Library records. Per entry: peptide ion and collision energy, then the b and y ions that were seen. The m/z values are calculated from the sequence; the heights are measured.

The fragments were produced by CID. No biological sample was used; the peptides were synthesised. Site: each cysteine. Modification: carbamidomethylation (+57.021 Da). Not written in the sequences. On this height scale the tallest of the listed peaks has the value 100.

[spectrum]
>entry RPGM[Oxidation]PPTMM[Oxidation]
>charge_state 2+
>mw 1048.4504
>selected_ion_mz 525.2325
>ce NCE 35
{166.053, 24} "y1+"
{254.161, 30} "b2+"
{278.139, 1} "b5++"
{297.094, 16} "y2+"
{398.141, 1} "y3+"
{458.218, 100} "b4+"
{495.194, 5} "y4+"
{555.271, 3} "b5+"
{592.247, 83} "y5+"
{739.282, 1} "y6+"
{753.371, 21} "b7+"
{796.304, 14} "y7+"
{884.412, 61} "b8+"
{893.357, 1} "y8+"

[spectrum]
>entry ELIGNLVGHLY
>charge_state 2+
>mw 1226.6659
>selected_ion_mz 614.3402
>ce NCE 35
{182.081, 7} "y1+"
{243.134, 14} "b2+"
{295.165, 9} "y2+"
{351.203, 1} "y6++"
{356.218, 6} "b3+"
{408.224, 1} "y7++"
{413.239, 2} "b4+"
{432.224, 9} "y3+"
{436.735, 1} "y8++"
{467.261, 14} "b9++"
{489.246, 100} "y4+"
{493.277, 33} "y9++"
{523.803, 23} "b10++"
{527.282, 3} "b5+"
{549.819, 3} "y10++"
{588.314, 60} "y5+"
{640.366, 7} "b6+"
{701.398, 21} "y6+"
{739.435, 16} "b7+"
{796.456, 1} "b8+"
{815.441, 11} "y7+"
{872.462, 56} "y8+"
{933.515, 10} "b9+"
{985.547, 27} "y9+"
{1046.599, 15} "b10+"
{1098.631, 1} "y10+"

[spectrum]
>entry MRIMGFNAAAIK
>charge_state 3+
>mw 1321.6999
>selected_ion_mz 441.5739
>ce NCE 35
{147.113, 10} "y1+"
{166.121, 1} "y3++"
{201.120, 3} "b3++"
{201.639, 3} "y4++"
{237.158, 5} "y5++"
{260.197, 8} "y2+"
{266.640, 8} "b4++"
{288.149, 5} "b2+"
{294.179, 49} "y6++"
{295.151, 16} "b5++"
{331.234, 63} "y3+"
{367.713, 29} "y7++"
{368.685, 63} "b6++"
{396.224, 25} "y8++"
{401.233, 17} "b3+"
{402.271, 91} "y4+"
{425.707, 69} "b7++"
{461.225, 64} "b8++"
{461.744, 64} "y9++"
{473.308, 69} "y5+"
{496.744, 16} "b9++"
{518.286, 7} "y10++"
{532.262, 37} "b10++"
{532.273, 37} "b4+"
{587.351, 100} "y6+"
{588.804, 77} "b11++"
{589.295, 48} "b5+"
{596.337, 20} "y11++"
{734.420, 5} "y7+"
{736.363, 35} "b6+"
{791.441, 15} "y8+"
{850.406, 4} "b7+"
{921.443, 1} "b8+"
{922.482, 1} "y9+"
{1063.518, 3} "b10+"

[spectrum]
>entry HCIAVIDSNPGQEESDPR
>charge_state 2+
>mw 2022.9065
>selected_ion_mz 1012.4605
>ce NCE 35
{298.097, 3} "b2+"
{387.199, 2} "y3+"
{411.181, 4} "b3+"
{474.231, 3} "y4+"
{482.218, 8} "b4+"
{507.728, 1} "y9++"
{554.266, 1} "b10++"
{581.286, 17} "b5+"
{603.273, 6} "y5+"
{608.265, 1} "y11++"
{646.806, 1} "b12++"
{694.370, 19} "b6+"
{711.328, 1} "b13++"
{722.321, 1} "y13++"
{732.316, 5} "y6+"
{771.855, 1} "y14++"
{775.849, 2} "b14++"
{807.374, 1} "y15++"
{809.397, 35} "b7+"
{860.374, 3} "y7+"
{896.429, 8} "b8+"
{917.396, 4} "y8+"
{925.405, 1} "b17++"
{943.931, 2} "y17++"
{1014.449, 1} "y9+"
{1107.525, 2} "b10+"
{1128.492, 9} "y10+"
{1164.547, 2} "b11+"
{1215.524, 44} "y11+"
{1292.605, 5} "b12+"
{1330.551, 30} "y12+"
{1421.648, 4} "b13+"
{1443.635, 30} "y13+"
{1542.703, 8} "y14+"
{1550.690, 4} "b14+"
{1613.740, 13} "y15+"
{1637.722, 2} "b15+"
{1726.824, 8} "y16+"
{1752.749, 100} "b16+"
{1849.802, 1} "b17+"
{1886.855, 2} "y17+"

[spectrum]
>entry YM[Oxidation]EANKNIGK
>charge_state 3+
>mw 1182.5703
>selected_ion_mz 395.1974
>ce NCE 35
{147.113, 7} "y1+"
{159.113, 1} "y3++"
{204.134, 8} "y2+"
{216.134, 2} "y4++"
{280.182, 5} "y5++"
{311.106, 15} "b2+"
{317.218, 10} "y3+"
{337.203, 6} "y6++"
{372.722, 26} "y7++"
{431.261, 17} "y4+"
{434.187, 4} "b7++"
{437.243, 63} "y8++"
{440.149, 7} "b3+"
{490.729, 5} "b8++"
{510.761, 100} "y9++"
{511.186, 100} "b4+"
{519.240, 10} "b9++"
{559.356, 2} "y5+"
{625.229, 3} "b5+"
{673.399, 2} "y6+"
{744.436, 1} "y7+"
{753.324, 2} "b6+"
{867.367, 2} "b7+"
{873.479, 1} "y8+"

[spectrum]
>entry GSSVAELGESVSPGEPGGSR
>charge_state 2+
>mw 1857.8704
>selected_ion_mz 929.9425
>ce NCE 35
{262.151, 1} "y2+"
{319.172, 1} "y3+"
{331.161, 1} "b4+"
{376.194, 1} "y4+"
{402.198, 1} "b5+"
{473.247, 44} "y5+"
{515.252, 1} "y11++"
{531.241, 1} "b6+"
{602.289, 2} "y6+"
{608.284, 2} "y13++"
{644.325, 4} "b7+"
{659.311, 4} "y7+"
{664.826, 1} "y14++"
{701.346, 2} "b8+"
{729.347, 3} "y15++"
{756.363, 94} "y8+"
{764.866, 2} "y16++"
{814.400, 2} "y17++"
{830.389, 8} "b9+"
{843.396, 100} "y9+"
{857.916, 1} "y18++"
{901.432, 1} "y19++"
{917.421, 7} "b10+"
{942.464, 15} "y10+"
{1016.490, 30} "b11+"
{1029.496, 17} "y11+"
{1103.521, 36} "b12+"
{1158.539, 7} "y12+"
{1200.574, 1} "b13+"
{1215.560, 27} "y13+"
{1257.596, 2} "b14+"
{1328.644, 8} "y14+"
{1386.638, 31} "b15+"
{1457.687, 5} "y15+"
{1483.691, 1} "b16+"
{1528.724, 2} "y16+"
{1540.713, 1} "b17+"
{1597.734, 1} "b18+"
{1684.766, 1} "b19+"
{1714.824, 1} "y18+"
{1801.856, 1} "y19+"

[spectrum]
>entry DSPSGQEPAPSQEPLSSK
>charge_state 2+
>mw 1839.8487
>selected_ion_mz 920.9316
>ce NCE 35
{321.177, 3} "y3+"
{387.151, 1} "b4+"
{434.261, 1} "y4+"
{444.173, 1} "b5+"
{486.753, 1} "y9++"
{522.272, 1} "y10++"
{531.314, 20} "y5+"
{570.798, 1} "y11++"
{572.231, 4} "b6+"
{635.320, 1} "y12++"
{660.356, 6} "y6+"
{699.349, 1} "y13++"
{701.274, 25} "b7+"
{727.860, 4} "y14++"
{771.376, 1} "y15++"
{788.415, 2} "y7+"
{798.326, 1} "b8+"
{819.902, 100} "y16++"
{863.418, 9} "y17++"
{869.364, 27} "b9+"
{875.447, 2} "y8+"
{966.416, 1} "b10+"
{972.500, 51} "y9+"
{1043.537, 3} "y10+"
{1053.448, 2} "b11+"
{1140.589, 89} "y11+"
{1181.507, 5} "b12+"
{1269.632, 20} "y12+"
{1310.550, 16} "b13+"
{1397.691, 1} "y13+"
{1407.602, 1} "b14+"
{1454.712, 3} "y14+"
{1520.686, 4} "b15+"
{1541.744, 1} "y15+"
{1607.718, 2} "b16+"
{1694.750, 1} "b17+"

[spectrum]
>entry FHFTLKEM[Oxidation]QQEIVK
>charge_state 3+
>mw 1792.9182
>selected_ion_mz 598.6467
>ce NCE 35
{180.136, 1} "y3++"
{216.605, 1} "b3++"
{246.181, 4} "y2+"
{267.129, 1} "b4++"
{285.135, 27} "b2+"
{308.687, 1} "y5++"
{323.671, 1} "b5++"
{359.265, 2} "y3+"
{432.203, 7} "b3+"
{446.234, 1} "y7++"
{452.240, 1} "b7++"
{488.308, 1} "y4+"
{510.755, 1} "y8++"
{525.758, 1} "b8++"
{533.251, 2} "b4+"
{574.803, 4} "y9++"
{589.787, 6} "b9++"
{616.366, 1} "y5+"
{631.345, 4} "y10++"
{646.335, 2} "b5+"
{653.816, 1} "b10++"
{681.869, 17} "y11++"
{718.337, 4} "b11++"
{744.425, 1} "y6+"
{755.403, 100} "y12++"
{774.879, 2} "b12++"
{823.932, 1} "y13++"
{824.414, 4} "b13++"
{891.460, 1} "y7+"
{903.472, 1} "b7+"
{1020.503, 2} "y8+"
{1050.508, 1} "b8+"
{1148.598, 1} "y9+"
{1178.566, 1} "b9+"
{1261.682, 1} "y10+"
{1306.625, 1} "b10+"
{1362.730, 1} "y11+"
{1509.798, 1} "y12+"
{1548.752, 1} "b12+"

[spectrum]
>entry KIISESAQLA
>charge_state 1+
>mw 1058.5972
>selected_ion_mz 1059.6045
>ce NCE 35
{331.198, 1} "y3+"
{355.270, 1} "b3+"
{402.235, 1} "y4+"
{442.302, 1} "b4+"
{489.267, 1} "y5+"
{571.345, 7} "b5+"
{618.309, 1} "y6+"
{658.377, 4} "b6+"
{705.341, 1} "y7+"
{729.414, 22} "b7+"
{818.425, 1} "y8+"
{857.473, 41} "b8+"
{931.509, 1} "y9+"
{970.557, 100} "b9+"

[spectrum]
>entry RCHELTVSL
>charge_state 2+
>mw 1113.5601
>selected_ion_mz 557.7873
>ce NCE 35
{219.134, 20} "y2+"
{292.124, 4} "b4++"
{317.139, 3} "b2+"
{318.202, 5} "y3+"
{348.666, 14} "b5++"
{399.190, 64} "b6++"
{419.250, 5} "y4+"
{448.724, 53} "b7++"
{454.198, 9} "b3+"
{492.240, 100} "b8++"
{532.334, 4} "y5+"
{583.241, 12} "b4+"
{661.377, 1} "y6+"
{696.325, 30} "b5+"
{797.372, 23} "b6+"
{798.436, 10} "y7+"
{896.441, 34} "b7+"
{958.466, 1} "y8+"
{983.473, 1} "b8+"

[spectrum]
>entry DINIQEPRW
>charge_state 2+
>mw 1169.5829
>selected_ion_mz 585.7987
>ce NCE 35
{205.097, 2} "y1+"
{229.118, 9} "b2+"
{294.150, 1} "y4++"
{343.161, 40} "b3+"
{358.180, 1} "y5++"
{361.198, 3} "y2+"
{414.722, 1} "y6++"
{456.245, 52} "b4+"
{458.251, 89} "y3+"
{471.743, 37} "y7++"
{483.754, 3} "b8++"
{528.285, 2} "y8++"
{587.294, 1} "y4+"
{713.346, 33} "b6+"
{715.352, 100} "y5+"
{810.399, 1} "b7+"
{828.436, 18} "y6+"
{942.479, 28} "y7+"
{966.500, 9} "b8+"
{1055.563, 1} "y8+"